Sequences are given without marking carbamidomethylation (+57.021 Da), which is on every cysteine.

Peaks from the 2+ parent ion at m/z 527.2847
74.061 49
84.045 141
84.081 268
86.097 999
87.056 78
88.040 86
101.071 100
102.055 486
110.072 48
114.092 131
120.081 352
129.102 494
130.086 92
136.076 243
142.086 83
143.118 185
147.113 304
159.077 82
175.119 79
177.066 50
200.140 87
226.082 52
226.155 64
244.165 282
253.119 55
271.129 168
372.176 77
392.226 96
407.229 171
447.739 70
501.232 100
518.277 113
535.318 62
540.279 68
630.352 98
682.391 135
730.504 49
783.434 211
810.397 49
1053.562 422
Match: [Formyl]-IETFKYPK [probable]
Formula: C51H76N10O14
Calculated mass: 1052.5542 Da
Share of listed intensity explained: 85%
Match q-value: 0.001
Observed mass: 1052.555 Da
Order taken from the database: none
Peak labels: imm. T = 74.061, imm. E-H2O = 84.045, imm. K-NH3 = 84.081, imm. L/I = 86.097, imm. E = 102.055, a1 = 114.092, imm. F = 120.081, y1-H2O = 129.102, y1-NH3 = 130.086, imm. Y = 136.076, b1 = 142.086, y1 = 147.113, y2-H2O = 226.155, y2 = 244.165, b2-H2O = 253.119, b2 = 271.129, b3 = 372.176, y6²⁺ = 392.226, y3 = 407.229, y7-H2O²⁺ = 447.739, b4-H2O = 501.232, precursor-H2O²⁺ = 518.277, y4 = 535.318, int TFKY = 540.279, y5 = 682.391, y6 = 783.434, b6 = 810.397, precursor = 1053.562

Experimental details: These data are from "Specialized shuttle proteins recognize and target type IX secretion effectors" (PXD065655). Species: Flavobacterium johnsoniae. The sample was digested using trypsin. Instrument for these spectra: Q Exactive Plus. These are deconvoluted peaks, so an ion of higher charge, the precursor included, can appear at its 1+ m/z.